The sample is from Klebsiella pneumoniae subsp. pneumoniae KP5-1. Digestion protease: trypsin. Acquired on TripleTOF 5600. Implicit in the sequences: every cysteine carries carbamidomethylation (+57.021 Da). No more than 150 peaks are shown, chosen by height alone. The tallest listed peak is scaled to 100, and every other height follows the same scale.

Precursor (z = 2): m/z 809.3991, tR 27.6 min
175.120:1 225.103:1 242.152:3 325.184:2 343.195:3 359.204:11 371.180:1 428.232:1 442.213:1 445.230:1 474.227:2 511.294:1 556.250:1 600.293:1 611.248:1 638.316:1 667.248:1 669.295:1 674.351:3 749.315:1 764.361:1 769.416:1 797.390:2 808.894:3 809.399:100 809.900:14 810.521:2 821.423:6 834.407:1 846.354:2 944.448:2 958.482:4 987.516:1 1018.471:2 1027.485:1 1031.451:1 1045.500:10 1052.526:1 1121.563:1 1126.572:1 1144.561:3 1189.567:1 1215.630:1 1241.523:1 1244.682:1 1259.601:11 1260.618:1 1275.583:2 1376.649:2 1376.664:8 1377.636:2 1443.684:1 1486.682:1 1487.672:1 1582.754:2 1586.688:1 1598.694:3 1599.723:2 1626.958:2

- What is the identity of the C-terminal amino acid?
  It is arginine (R).

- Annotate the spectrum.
  y1 +R = 175.120 | y3 +PS = 359.204 | y6 +SID = 674.351 | y7 +F = 821.423 | y8 +H = 958.482 | y9 +S = 1045.500 | y11 +MV = 1275.583 | y11^2+ = 638.316 | y12 +T = 1376.664 | b2 +LQ = 242.152 | b3 +T = 343.195 | b4 +M = 474.227 | b7 +VSH = 797.390 | b8 +F = 944.448 | b9 +S = 1031.451 | b10 +I = 1144.561 | b11 +D = 1259.601 | b13 +PS = 1443.684 | y9-H2O = 1027.485 | y13-H2O = 1486.682 | b3-H2O = 325.184 | b10-H2O = 1126.572 | precursor^2+ = 809.399 | precursor^2+ isotope = 809.900 | b11 isotope = 1260.618 | y13-H2O isotope = 1487.672

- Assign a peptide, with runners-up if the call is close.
  LQTMVSHFSIDPSR (prob. 0.99)

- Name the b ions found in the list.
  b2, b3, b4, b7, b8, b9, b10, b11 and b13.

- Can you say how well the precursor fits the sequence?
  Expected m/z 809.4063; deviation -8.9 ppm.